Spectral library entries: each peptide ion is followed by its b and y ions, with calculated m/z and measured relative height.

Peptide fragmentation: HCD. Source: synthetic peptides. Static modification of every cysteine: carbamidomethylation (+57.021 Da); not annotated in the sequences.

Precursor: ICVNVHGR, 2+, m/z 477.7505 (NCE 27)
175.119	4	y_1
232.140	14	y_2
274.122	44	b_2
291.659	1	y_5++
341.193	6	y_6++
369.199	22	y_3
373.190	6	b_3
421.208	63	y_7++
468.268	13	y_4
487.233	3	b_4
582.311	51	y_5
586.302	3	b_5
681.379	100	y_6
723.361	3	b_6
841.410	39	y_7

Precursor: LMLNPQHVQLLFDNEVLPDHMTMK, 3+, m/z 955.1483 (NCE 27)
147.113	9	y_1
245.132	27	b_2
358.216	5	b_3
379.201	5	y_3
430.194	14	y_7++
472.259	9	b_4
486.736	9	y_8++
531.282	9	b_9++
536.270	5	y_9++
587.824	23	b_10++
644.366	9	b_11++
647.300	9	y_5
657.813	9	y_11++
775.413	9	b_13++
834.429	5	b_7
845.402	5	y_14++
859.380	100	y_7
896.956	36	b_15++
901.944	9	y_15++
933.497	18	b_8
946.490	27	b_16++
965.974	5	y_16++
972.464	50	y_8
1015.508	5	y_17++
1051.559	5	b_18++
1061.556	9	b_9
1071.533	36	y_9
1084.037	5	y_18++
1174.640	18	b_10
1196.593	32	y_20++
1200.575	9	y_10
1253.615	14	y_21++
1287.724	23	b_11
1314.618	14	y_11
1359.166	5	b_23++
1429.645	9	y_12
1434.793	9	b_12
1576.713	9	y_13

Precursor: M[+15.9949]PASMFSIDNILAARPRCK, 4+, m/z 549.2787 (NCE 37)
147.113	31	y_1
394.221	5	y_6++
403.165	8	b_4
429.740	18	y_7++
486.282	44	y_8++
534.205	32	b_5
542.824	19	y_9++
560.297	11	y_4
599.846	59	y_10++
657.359	100	y_11++
681.273	14	b_6
713.901	40	y_12++
757.417	27	y_13++
768.305	6	b_7
830.951	9	y_14++
858.473	6	y_7

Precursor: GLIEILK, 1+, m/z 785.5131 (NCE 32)
147.113	10	y_1
171.113	5	b_2
260.197	21	y_2
284.197	42	b_3
373.281	19	y_3
413.239	100	b_4
502.324	18	y_4
526.324	44	b_5
615.408	7	y_5
639.408	5	b_6

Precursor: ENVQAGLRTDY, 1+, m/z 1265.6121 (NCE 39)
182.081	3	y_1
244.093	100	b_2
297.108	4	y_2
343.161	36	b_3
398.156	3	y_3
471.220	13	b_4
542.257	6	b_5
554.257	7	y_4
599.278	5	b_6
667.341	2	y_5
712.362	1	b_7
724.362	5	y_6
795.400	5	y_7
868.464	8	b_8
923.458	2	y_8
969.511	3	b_9
1022.527	2	y_9
1084.538	24	b_10
1136.569	5	y_10

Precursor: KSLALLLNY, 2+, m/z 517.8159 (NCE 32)
182.081	100	y_1
216.134	4	b_2
296.124	73	y_2
313.715	4	b_6++
329.218	10	b_3
370.257	2	b_7++
400.255	16	b_4
409.208	6	y_3
513.340	58	b_5
522.292	2	y_4
626.424	95	b_6
739.508	34	b_7
853.551	13	b_8

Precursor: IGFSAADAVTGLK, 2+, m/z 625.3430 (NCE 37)
147.113	22	y_1
171.113	41	b_2
260.197	10	y_2
317.218	39	y_3
318.181	8	b_3
405.213	3	b_4
418.266	100	y_4
476.250	2	b_5
517.334	28	y_5
588.372	52	y_6
703.398	49	y_7
774.436	80	y_8
845.473	70	y_9
932.505	92	y_10
990.489	1	b_11
1079.573	12	y_11
1136.595	55	y_12

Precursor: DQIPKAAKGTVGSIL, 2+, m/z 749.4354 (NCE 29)
244.093	100	b_2
245.186	4	y_2
357.177	15	b_3
571.351	20	y_12++
627.346	3	b_13++
627.893	3	y_13++
653.362	2	b_6
683.888	5	b_14++
691.922	4	y_14++
724.399	3	b_7
774.472	2	y_8
845.509	3	y_9
852.494	2	b_8
916.546	5	y_10
1044.641	2	y_11
1109.631	2	b_11
1141.694	32	y_12
1253.685	1	b_13
1254.778	2	y_13

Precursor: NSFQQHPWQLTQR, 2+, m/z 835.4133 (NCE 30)
175.119	8	y_1
202.082	9	b_2
303.178	1	y_2
349.151	8	b_3
477.209	8	b_4
517.309	9	y_4
533.283	2	y_8++
597.312	1	y_9++
605.268	8	b_5
645.368	6	y_5
661.342	5	y_10++
734.876	11	y_11++
742.327	25	b_6
778.392	5	y_12++
831.447	6	y_6
928.500	100	y_7
1025.459	2	b_8
1065.559	28	y_8
1153.517	2	b_9
1193.617	10	y_9
1266.601	2	b_10
1321.676	4	y_10

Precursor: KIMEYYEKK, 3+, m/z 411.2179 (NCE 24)
138.108	21	y_2++
147.113	15	y_1
242.186	3	b_2
275.208	27	y_2
284.160	28	y_4++
365.692	58	y_5++
373.227	14	b_3
404.250	54	y_3
430.213	4	y_6++
495.734	75	y_7++
502.269	46	b_4
543.270	4	b_8++
552.276	100	y_8++
567.314	90	y_4
665.333	38	b_5
730.377	31	y_5
828.396	6	b_6
859.420	34	y_6
957.439	14	b_7
990.460	14	y_7

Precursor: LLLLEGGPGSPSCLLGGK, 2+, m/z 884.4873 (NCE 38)
147.113	3	y_1
204.134	5	y_2
227.175	100	b_2
261.156	19	y_3
340.259	32	b_3
374.240	14	y_4
453.344	2	b_4
487.324	7	y_5
536.776	2	y_11++
647.354	9	y_6
658.319	1	y_14++
734.387	4	y_7
831.439	40	y_8
918.471	7	y_9
975.493	4	y_10
1072.546	19	y_11
1129.567	8	y_12
1186.589	14	y_13
1315.631	5	y_14
1428.715	2	y_15